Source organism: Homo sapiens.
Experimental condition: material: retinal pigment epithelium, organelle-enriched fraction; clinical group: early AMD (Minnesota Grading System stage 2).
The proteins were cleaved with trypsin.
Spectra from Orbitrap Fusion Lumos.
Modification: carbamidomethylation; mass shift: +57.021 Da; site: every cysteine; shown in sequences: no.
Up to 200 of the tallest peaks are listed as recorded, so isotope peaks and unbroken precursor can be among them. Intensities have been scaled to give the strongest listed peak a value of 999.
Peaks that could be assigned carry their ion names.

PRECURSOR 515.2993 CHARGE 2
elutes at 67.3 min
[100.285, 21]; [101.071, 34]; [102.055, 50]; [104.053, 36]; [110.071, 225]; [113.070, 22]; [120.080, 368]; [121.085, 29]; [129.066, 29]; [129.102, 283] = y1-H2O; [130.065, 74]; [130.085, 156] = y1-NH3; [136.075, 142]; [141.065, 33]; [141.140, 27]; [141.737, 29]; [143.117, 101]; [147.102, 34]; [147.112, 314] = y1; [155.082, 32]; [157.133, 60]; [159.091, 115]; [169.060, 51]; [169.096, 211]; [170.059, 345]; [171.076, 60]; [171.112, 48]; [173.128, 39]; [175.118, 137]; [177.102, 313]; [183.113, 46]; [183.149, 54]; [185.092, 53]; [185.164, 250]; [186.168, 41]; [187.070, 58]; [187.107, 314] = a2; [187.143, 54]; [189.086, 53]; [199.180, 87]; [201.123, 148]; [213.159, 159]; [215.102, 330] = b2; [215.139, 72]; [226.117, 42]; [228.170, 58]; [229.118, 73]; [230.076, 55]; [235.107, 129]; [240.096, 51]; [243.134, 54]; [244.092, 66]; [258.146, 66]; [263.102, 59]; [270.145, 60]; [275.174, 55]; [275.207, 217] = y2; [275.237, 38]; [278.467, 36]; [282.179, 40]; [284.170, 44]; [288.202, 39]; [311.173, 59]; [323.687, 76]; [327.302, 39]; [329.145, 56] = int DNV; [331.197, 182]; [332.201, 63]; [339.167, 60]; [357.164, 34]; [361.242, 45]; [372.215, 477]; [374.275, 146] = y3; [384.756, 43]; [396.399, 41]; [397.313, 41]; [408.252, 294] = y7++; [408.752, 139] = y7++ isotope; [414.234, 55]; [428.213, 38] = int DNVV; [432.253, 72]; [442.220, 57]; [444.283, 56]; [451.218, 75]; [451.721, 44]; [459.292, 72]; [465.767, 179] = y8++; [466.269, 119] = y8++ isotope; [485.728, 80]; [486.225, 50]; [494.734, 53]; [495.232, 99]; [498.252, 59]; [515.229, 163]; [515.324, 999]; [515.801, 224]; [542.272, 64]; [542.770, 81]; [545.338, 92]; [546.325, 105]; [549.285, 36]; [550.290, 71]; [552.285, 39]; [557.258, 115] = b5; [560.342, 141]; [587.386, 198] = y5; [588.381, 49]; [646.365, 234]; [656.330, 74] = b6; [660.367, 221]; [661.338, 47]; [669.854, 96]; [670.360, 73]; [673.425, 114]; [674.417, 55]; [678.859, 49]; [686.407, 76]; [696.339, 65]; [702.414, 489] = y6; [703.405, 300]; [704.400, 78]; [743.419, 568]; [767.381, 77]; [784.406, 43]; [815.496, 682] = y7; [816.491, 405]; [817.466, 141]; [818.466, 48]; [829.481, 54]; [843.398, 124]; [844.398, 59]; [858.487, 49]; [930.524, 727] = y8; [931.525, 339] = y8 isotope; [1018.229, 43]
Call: VDLDNVVKK (firm, 99%)
Mods: none
Molecular formula: C45H80N12O15
Calculated monoisotopic mass: 1028.5866 Da
Protein: MICOS complex subunit MIC60 (IMMT, Q16891)
Position in protein: 336-344
Peptide ends: one end was not made by the enzyme